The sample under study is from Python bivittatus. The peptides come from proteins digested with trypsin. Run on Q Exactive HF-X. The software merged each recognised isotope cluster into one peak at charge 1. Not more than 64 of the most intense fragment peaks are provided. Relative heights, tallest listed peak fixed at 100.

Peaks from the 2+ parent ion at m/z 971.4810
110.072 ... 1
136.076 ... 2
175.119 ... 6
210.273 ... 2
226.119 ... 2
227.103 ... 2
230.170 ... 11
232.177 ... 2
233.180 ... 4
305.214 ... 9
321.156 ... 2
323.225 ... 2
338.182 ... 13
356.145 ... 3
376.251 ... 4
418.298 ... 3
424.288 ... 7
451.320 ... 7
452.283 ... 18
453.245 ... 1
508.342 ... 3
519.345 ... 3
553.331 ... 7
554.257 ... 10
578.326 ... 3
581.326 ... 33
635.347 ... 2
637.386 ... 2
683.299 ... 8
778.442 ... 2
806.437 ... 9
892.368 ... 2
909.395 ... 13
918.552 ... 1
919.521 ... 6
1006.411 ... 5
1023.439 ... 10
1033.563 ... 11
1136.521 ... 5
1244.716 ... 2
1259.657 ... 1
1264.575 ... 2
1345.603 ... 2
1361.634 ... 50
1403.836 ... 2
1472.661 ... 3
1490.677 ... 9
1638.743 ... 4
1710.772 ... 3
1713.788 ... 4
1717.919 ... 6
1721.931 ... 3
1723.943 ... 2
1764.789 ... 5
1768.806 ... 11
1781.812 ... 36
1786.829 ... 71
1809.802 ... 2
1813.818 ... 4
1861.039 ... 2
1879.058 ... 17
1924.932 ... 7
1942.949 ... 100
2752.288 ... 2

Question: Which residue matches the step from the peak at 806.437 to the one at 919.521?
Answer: The observed gap, 113.084, agrees with the residue mass of leucine or isoleucine (L/I), 113.084.

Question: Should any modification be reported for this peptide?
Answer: Yes, it carries a TMTpro tag on the N-terminus.

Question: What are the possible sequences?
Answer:
  (+304.21)-FEPQINPEESEYR	0.99

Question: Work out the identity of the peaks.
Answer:
  175.119 y1
  338.182 y2
  554.257 y4
  683.299 y5
  909.395 y7
  1023.439 y8
  1136.521 y9
  1264.575 y10
  1361.634 y11
  1490.677 y12
  452.283 b1
  581.326 b2
  806.437 b4
  919.521 b5
  1033.563 b6
  1259.657 b8
  321.156 y2-NH3
  892.368 y7-NH3
  1006.411 y8-NH3
  1472.661 y12-H2O
  424.288 a1
  553.331 a2
  778.442 a4
  356.145 int(PEE)
  453.245 int(PQIN)
  136.076 imm(Y)
  305.214 tag ion

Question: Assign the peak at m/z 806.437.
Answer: The signal at m/z 806.437 is annotated b4: the first 4 residues (FEPQ), charge 1+.